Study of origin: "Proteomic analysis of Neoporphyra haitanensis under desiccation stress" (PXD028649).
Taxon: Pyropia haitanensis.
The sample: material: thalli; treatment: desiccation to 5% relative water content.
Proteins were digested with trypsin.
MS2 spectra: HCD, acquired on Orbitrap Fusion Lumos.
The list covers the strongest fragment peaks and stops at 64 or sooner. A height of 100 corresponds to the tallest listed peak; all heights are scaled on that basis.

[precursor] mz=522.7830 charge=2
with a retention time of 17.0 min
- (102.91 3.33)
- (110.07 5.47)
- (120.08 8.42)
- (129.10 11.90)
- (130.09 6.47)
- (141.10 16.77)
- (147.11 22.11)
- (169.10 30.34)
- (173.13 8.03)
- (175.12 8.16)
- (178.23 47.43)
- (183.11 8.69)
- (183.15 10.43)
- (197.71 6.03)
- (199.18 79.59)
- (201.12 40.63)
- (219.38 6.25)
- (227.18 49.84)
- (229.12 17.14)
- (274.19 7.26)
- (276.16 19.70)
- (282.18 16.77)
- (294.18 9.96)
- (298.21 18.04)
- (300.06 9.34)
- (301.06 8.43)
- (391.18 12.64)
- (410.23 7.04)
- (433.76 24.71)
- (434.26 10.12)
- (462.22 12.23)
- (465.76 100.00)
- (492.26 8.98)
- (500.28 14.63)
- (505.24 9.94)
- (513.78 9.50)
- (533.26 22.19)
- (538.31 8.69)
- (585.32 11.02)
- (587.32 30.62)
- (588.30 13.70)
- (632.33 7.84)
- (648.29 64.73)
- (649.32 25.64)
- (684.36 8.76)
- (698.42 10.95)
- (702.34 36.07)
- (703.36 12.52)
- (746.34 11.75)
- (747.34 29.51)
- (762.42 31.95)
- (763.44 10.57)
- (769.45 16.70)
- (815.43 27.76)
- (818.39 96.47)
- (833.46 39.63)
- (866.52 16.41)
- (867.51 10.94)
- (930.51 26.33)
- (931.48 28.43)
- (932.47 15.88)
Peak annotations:
* 147.11 = y1 +K
* 276.16 = y2 +E
* 391.18 = y3 +D
* 462.22 = y4 +A
* 533.26 = y5 +A
* 648.29 = y6 +N(deam)
* 747.34 = y7 +V
* 818.39 = y8 +A
* 931.48 = y9 +L
* 227.18 = b2 +IL
* 298.21 = b3 +A
* 129.10 = y1-H2O
* 130.09 = y1-NH3
* 199.18 = a2
* 513.78 = p-H2O++
Top candidate: ILAVN(deam)AADEK - 0.99
Modified residues: deamidation on N5
Monoisotopic mass: 1043.5499 Da
Intensity explained: 37%
Bond coverage: 9 of 9
From protein: Uncharacterized protein (I4F81_012472, A0ACC3CIR9)
Precursor neutral mass: 1043.551 Da
Order not fixed by the main ion series: none